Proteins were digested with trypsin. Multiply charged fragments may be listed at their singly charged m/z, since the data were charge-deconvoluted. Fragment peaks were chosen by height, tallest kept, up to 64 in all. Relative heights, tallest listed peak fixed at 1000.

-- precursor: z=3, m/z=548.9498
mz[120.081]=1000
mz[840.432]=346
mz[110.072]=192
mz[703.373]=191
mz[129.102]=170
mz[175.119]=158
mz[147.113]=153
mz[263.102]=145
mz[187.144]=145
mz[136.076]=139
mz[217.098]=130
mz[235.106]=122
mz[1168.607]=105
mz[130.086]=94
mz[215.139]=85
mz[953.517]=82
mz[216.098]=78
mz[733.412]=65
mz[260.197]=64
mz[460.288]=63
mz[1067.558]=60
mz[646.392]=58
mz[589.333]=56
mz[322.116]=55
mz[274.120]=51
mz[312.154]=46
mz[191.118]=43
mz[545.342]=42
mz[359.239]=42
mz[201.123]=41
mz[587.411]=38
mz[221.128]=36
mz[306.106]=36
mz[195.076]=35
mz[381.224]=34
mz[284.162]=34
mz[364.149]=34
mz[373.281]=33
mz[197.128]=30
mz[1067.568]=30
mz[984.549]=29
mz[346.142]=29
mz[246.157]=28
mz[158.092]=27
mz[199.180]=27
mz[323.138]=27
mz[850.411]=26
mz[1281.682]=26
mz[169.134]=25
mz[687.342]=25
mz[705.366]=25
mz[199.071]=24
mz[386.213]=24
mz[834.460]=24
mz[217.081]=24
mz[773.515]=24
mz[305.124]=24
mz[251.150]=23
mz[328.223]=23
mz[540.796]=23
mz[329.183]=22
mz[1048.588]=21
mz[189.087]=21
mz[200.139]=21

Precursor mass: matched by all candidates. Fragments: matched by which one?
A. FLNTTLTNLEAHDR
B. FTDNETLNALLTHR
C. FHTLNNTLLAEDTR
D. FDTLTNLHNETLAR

Option D: FDTLTNLHNETLAR. Matched ions (b and y): 1 for A, 3 for B, 1 for C and 13 for D.

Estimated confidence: near certain
Identified fragments: 110.072 (imm H), 120.081 (imm F), 158.092 (y1-NH3), 175.119 (y1), 187.144 (internal TL-CO), 189.087 (internal DT-CO), 197.128 (internal TL-H2O), 199.071 (internal DT-H2O), 215.139 (internal TL), 216.098 (internal TN), 217.081 (internal DT), 235.106 (a2), 246.157 (y2), 251.150 (internal LH), 263.102 (b2), 329.183 (internal LTN), 346.142 (b3-H2O), 359.239 (y3), 364.149 (b3), 460.288 (y4), 589.333 (y5), 703.373 (y6), 840.432 (y7), 953.517 (y8), 1067.558 (y9), 1168.607 (y10), 1281.682 (y11)